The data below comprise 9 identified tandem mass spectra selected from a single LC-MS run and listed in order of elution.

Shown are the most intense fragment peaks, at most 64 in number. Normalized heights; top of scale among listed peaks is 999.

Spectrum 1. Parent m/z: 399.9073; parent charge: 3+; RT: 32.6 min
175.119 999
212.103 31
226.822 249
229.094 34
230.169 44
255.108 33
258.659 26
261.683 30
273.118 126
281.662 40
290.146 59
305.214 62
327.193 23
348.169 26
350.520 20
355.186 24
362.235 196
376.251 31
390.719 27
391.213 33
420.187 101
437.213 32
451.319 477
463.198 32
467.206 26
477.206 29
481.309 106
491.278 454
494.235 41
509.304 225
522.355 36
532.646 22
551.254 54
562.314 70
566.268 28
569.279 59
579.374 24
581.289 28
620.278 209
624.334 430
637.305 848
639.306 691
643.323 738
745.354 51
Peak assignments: 451.32 y1 +K[TMTpro], 522.36 y2 +A, 261.68 y2(2+), 579.37 y3 +G, 376.25 b1 +[TMTpro]-A, 491.28 b2 +D, 562.31 b3 +A, 305.21 whole tag
Best hit: [TMTpro]-ADAGGAK[TMTpro] 0.98
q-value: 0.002 | Measured neutral mass: 1196.700 Da | Residues whose order the peaks leave open: none

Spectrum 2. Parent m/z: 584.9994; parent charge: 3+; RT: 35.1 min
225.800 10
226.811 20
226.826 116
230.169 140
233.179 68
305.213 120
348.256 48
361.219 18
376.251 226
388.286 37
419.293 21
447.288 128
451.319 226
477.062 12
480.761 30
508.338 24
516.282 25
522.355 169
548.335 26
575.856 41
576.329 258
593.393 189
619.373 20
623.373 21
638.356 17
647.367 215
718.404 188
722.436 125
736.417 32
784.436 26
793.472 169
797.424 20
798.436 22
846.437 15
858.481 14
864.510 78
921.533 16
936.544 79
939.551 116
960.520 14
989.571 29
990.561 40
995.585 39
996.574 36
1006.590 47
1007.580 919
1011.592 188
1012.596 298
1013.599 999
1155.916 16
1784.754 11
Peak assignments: 451.32 y1 +K[TMTpro], 508.34 y2 +G, 623.37 y3 +D, 722.44 y4 +V, 793.47 y5 +A, 960.52 b8, 480.76 b8(2+), 516.28 b9(2+) +A, 305.21 whole tag
Best hit: [TMTpro]-RGAGGAGEAVDGK[TMTpro] 0.90
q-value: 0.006 | Measured neutral mass: 1751.976 Da | Residues whose order the peaks leave open: R1-E8

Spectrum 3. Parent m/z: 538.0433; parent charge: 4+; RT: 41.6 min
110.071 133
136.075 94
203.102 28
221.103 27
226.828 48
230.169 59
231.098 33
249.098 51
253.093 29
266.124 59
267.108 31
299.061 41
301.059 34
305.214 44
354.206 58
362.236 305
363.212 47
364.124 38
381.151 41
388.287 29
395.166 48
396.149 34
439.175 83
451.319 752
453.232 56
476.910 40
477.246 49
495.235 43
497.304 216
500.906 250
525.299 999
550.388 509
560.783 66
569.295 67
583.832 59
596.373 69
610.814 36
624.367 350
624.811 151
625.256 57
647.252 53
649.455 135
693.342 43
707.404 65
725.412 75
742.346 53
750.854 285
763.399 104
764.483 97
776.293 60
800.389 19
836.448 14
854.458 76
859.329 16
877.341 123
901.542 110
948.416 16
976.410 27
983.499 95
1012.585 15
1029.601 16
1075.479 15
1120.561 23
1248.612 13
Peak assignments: 451.32 y1 +K[TMTpro], 550.39 y2 +V, 649.46 y3 +V, 764.48 y4 +D, 901.54 y5 +H, 1029.60 y6 +Q, 583.83 y7(2+) +H, 763.40 y10(2+) +TEE, 362.24 b1 +[TMTpro]-G, 525.30 b2 +Y, 624.37 b3 +V, 725.41 b4 +T, 854.46 b5 +E, 983.50 b6 +E, 1120.56 b7 +H, 560.78 b7(2+), 1248.61 b8 +Q, 624.81 b8(2+), 693.34 b9(2+) +H, 750.85 b10(2+) +D, 500.91 b10(3+), 800.39 b11(2+) +V, 707.40 b4-18, 836.45 b5-18, 742.35 b10-17(2+), 497.30 a2, 596.37 a3, 203.10 internal TE-28, 231.10 internal TE, 249.10 internal EH-18, 253.09 internal HD, 266.12 internal HQ, 267.11 internal EH, 381.15 internal QHD, 395.17 internal EHQ, 396.15 internal EEH, 110.07 immonium H, 136.08 immonium Y, 305.21 whole tag
Best hit: [TMTpro]-GYVTEEHQHDVVK[TMTpro] 0.99
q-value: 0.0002 | Measured neutral mass: 2148.144 Da | Residues whose order the peaks leave open: none

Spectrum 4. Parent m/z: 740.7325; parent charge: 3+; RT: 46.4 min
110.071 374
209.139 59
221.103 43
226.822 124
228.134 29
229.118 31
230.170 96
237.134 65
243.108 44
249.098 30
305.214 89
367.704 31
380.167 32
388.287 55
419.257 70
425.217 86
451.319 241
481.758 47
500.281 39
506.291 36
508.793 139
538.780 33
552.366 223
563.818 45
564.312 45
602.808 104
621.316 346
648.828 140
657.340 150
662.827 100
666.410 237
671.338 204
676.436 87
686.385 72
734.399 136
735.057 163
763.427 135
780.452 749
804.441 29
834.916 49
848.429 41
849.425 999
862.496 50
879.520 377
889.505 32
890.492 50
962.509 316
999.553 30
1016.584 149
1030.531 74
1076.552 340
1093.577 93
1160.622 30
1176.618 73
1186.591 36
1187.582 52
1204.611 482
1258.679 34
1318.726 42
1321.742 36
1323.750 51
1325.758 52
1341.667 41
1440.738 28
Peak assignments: 451.32 y1 +K[TMTpro], 552.37 y2 +T, 666.41 y3 +N, 780.45 y4 +N, 879.52 y5 +V, 1016.58 y6 +H, 508.79 y6(2+), 1258.68 y8 +NQ, 686.39 y9(2+) +I, 419.26 b1 +[TMTpro]-N, 506.29 b2 +S, 621.32 b3 +D, 734.40 b4 +L, 849.43 b5 +D, 962.51 b6 +I, 1076.55 b7 +N, 1204.61 b8 +Q, 1341.67 b9 +H, 671.34 b9(2+), 1440.74 b10 +V, 834.92 b12(2+) +NN, 763.43 y4-17, 862.50 y5-17, 999.55 y6-17, 500.28 y6-17(2+), 563.82 y7-18(2+), 564.31 y7-17(2+), 1186.59 b8-18, 1187.58 b8-17, 662.83 b9-17(2+), 1176.62 a8, 735.06 p-17(3+), 209.14 internal HV-28, 228.13 internal IN, 229.12 internal DL, 237.13 internal HV, 243.11 internal NQ, 380.17 internal NQH, 110.07 immonium H, 305.21 whole tag
Best hit: [TMTpro]-NSDLDINQHVNNTK[TMTpro] 0.99
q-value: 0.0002 | Measured neutral mass: 2219.176 Da | Residues whose order the peaks leave open: none

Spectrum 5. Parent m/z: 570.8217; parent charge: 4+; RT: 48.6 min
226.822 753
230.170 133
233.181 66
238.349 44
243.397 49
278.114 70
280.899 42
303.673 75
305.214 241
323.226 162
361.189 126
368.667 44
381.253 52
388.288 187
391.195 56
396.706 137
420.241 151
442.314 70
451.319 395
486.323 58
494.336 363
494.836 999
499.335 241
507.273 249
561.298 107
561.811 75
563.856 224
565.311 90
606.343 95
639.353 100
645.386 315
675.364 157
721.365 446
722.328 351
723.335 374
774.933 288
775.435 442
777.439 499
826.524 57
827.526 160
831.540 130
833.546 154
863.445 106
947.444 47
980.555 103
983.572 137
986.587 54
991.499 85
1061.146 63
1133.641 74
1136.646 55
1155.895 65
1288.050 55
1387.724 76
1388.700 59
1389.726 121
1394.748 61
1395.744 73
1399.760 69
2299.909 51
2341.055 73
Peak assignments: 451.32 y1 +K[TMTpro], 442.31 y2(2+) +K[TMTpro], 499.34 y3(2+) +N, 563.86 y4(2+) +E, 645.39 y5(2+) +Y, 420.24 b1 +[TMTpro]-D, 507.27 b2 +S, 606.34 b3 +V, 721.37 b4 +D, 863.45 b6 +AA, 991.50 b7 +Q, 305.21 whole tag
Best hit: [TMTpro]-DSVDAAQYENK[TMTpro]K[TMTpro] 0.99
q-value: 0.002 | Measured neutral mass: 2279.258 Da | Residues whose order the peaks leave open: none

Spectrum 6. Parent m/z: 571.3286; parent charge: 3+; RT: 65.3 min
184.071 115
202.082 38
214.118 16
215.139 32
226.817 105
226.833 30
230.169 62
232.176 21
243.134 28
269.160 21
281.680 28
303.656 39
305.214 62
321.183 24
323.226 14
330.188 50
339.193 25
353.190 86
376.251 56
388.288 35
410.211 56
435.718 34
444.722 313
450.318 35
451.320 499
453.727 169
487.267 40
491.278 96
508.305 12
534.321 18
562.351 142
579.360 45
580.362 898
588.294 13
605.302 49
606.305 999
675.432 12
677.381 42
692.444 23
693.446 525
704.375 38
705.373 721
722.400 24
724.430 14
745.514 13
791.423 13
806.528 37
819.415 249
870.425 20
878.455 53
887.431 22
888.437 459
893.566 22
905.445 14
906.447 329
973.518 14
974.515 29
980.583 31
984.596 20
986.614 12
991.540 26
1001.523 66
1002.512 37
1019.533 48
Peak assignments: 451.32 y1 +K[TMTpro], 580.36 y2 +E, 693.45 y3 +I, 806.53 y4 +L, 893.57 y5 +S, 376.25 b1 +[TMTpro]-A, 491.28 b2 +D, 606.31 b3 +D, 705.37 b4 +V, 819.42 b5 +N, 906.45 b6 +S, 1019.53 b7 +L, 562.35 y2-18, 281.68 y2-18(2+), 675.43 y3-18, 588.29 b3-18, 888.44 b6-18, 1001.52 b7-18, 1002.51 b7-17, 677.38 a4, 791.42 a5, 878.46 a6, 991.54 a7, 184.07 internal NS-18, 202.08 internal NS, 214.12 internal VN, 215.14 internal IE-28, 243.13 internal IE, 305.21 whole tag
Best hit: [TMTpro]-ADDVNSLIEK[TMTpro] 0.99
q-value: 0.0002 | Measured neutral mass: 1710.964 Da | Residues whose order the peaks leave open: none

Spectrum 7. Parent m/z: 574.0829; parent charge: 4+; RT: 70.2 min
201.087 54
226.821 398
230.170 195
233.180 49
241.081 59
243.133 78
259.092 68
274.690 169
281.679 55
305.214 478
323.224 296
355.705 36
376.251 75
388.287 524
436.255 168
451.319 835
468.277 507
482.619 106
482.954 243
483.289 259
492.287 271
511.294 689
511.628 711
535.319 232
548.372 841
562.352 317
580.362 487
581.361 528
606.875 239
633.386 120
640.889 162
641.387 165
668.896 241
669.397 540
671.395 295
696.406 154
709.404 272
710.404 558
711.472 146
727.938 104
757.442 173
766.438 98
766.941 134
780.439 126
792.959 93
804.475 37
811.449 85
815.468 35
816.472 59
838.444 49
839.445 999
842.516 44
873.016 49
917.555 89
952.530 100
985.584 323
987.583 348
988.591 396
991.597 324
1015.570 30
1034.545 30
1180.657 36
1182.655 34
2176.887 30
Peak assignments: 451.32 y1 +K[TMTpro], 580.36 y2 +E, 709.40 y3 +E, 780.44 y4 +A, 606.88 y5(2+) +K[TMTpro], 671.40 y6(2+) +E, 727.94 y7(2+) +I, 468.28 b1 +[TMTpro]-Y, 581.36 b2 +I, 710.40 b3 +E, 839.45 b4 +E, 952.53 b5 +I, 757.44 b7(2+) +EK[TMTpro], 792.96 b8(2+) +A, 562.35 y2-18, 281.68 y2-18(2+), 811.45 a4, 633.39 internal EK[TMTpro]A, 804.48 internal EIEK[TMTpro], 305.21 whole tag
Best hit: [TMTpro]-YIEEIEK[TMTpro]AEEK[TMTpro] 0.99
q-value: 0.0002 | Measured neutral mass: 2292.302 Da | Residues whose order the peaks leave open: none

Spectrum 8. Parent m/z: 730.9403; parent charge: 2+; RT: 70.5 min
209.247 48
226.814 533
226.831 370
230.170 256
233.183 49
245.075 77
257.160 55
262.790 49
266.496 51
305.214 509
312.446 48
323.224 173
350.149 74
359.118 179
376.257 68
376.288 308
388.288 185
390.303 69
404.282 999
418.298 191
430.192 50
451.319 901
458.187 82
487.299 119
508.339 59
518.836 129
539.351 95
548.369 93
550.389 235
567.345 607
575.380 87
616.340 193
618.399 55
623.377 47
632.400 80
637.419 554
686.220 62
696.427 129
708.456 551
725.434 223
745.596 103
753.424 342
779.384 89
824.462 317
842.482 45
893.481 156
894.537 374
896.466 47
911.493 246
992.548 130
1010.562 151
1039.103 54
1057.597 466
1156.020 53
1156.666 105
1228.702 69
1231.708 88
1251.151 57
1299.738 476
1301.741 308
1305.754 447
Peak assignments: 451.32 y1 +K[TMTpro], 550.39 y2 +V, 637.42 y3 +S, 708.46 y4 +A, 894.54 y5 +W, 1057.60 y6 +Y, 404.28 b1 +[TMTpro]-V, 567.35 b2 +Y, 753.42 b3 +W, 824.46 b4 +A, 911.49 b5 +S, 1010.56 b6 +V, 893.48 b5-18, 992.55 b6-18, 376.29 a1, 539.35 a2, 725.43 a3, 350.15 internal YW, 305.21 whole tag
Best hit: [TMTpro]-VYWASVK[TMTpro] 0.99
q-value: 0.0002 | Measured neutral mass: 1459.866 Da | Residues whose order the peaks leave open: none

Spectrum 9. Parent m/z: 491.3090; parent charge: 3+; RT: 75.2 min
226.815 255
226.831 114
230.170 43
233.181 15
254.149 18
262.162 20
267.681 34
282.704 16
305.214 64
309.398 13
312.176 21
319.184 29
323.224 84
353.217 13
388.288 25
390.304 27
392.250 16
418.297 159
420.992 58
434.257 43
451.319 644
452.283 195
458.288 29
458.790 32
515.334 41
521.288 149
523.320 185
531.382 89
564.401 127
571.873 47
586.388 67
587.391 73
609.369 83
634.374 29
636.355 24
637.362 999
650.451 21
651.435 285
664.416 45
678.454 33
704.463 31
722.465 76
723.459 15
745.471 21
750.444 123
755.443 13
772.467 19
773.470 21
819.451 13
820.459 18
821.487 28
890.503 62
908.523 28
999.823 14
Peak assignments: 451.32 y1 +K[TMTpro], 564.40 y2 +I, 282.70 y2(2+), 651.44 y3 +S, 722.47 y4 +A, 452.28 b1 +[TMTpro]-F, 523.32 b2 +A, 637.36 b3 +N, 750.44 b4 +L, 821.49 b5 +A, 908.52 b6 +S, 704.46 y4-18, 890.50 b6-18, 609.37 a3, 305.21 whole tag
Best hit: [TMTpro]-FANLASIK[TMTpro] 0.99
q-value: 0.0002 | Measured neutral mass: 1470.905 Da | Residues whose order the peaks leave open: none

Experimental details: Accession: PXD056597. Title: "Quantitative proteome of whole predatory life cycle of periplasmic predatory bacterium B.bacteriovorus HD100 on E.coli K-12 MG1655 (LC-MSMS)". Sampled organism(s): Bdellovibrio bacteriovorus HD100. Experimental condition: strain: HD100 and K-12 MG1655; material: cell pellet; genotype: wild type; medium: Ca/HEPES buffer. Proteins were subjected to digestion with trypsin. Tandem mass spectra were obtained on Orbitrap Fusion Lumos.